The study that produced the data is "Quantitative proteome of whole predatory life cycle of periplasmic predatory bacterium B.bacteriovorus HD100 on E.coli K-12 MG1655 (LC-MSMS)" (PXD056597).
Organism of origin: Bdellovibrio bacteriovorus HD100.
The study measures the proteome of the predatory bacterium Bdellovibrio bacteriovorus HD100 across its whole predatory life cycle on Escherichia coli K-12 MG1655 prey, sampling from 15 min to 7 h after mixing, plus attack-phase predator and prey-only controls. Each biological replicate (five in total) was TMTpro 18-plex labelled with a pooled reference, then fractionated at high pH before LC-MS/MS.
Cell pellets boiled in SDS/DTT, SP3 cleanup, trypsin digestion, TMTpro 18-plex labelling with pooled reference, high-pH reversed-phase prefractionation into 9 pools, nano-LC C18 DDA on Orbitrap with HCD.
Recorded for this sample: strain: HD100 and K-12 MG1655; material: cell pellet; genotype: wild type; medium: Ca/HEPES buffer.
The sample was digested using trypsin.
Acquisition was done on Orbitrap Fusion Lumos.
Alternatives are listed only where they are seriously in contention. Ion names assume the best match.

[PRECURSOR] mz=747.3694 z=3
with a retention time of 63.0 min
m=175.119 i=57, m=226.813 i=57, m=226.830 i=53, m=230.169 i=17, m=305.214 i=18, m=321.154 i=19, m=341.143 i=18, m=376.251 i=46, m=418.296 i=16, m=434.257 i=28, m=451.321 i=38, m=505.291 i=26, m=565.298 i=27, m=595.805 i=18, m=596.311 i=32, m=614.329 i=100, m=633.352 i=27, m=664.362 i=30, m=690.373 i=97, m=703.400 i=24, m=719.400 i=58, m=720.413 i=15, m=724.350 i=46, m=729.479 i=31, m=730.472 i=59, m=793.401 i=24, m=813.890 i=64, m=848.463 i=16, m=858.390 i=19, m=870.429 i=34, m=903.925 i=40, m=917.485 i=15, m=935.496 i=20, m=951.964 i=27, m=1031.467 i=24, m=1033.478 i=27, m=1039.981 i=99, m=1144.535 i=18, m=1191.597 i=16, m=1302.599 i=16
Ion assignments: 175.12 y1; 614.33 y4; 858.39 y6; 724.35 y11(2+); 903.93 y14(2+); 434.26 b1; 565.30 b2; 664.36 b3; 793.40 b4; 813.89 b11(2+); 870.43 b12(2+); 951.96 b13(2+); 1033.48 b14(2+); 321.15 y2-17; 1144.54 y8-17; 1302.60 y10-17; 305.21 intact tag
Peptide candidates:
- [TMTpro]-EMVEQGTFREDLYYR (confidence 99%)
Molecular formula: C93[13C]7H151N23[15N]2O31S | Monoisotopic mass: 2239.0904 Da | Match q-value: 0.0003 | Source protein: Nitrogen fixation specific regulatory protein NifA (nifA, Q6MRD2) | Position in protein: 364-378 | Precursor neutral mass: 2239.086 Da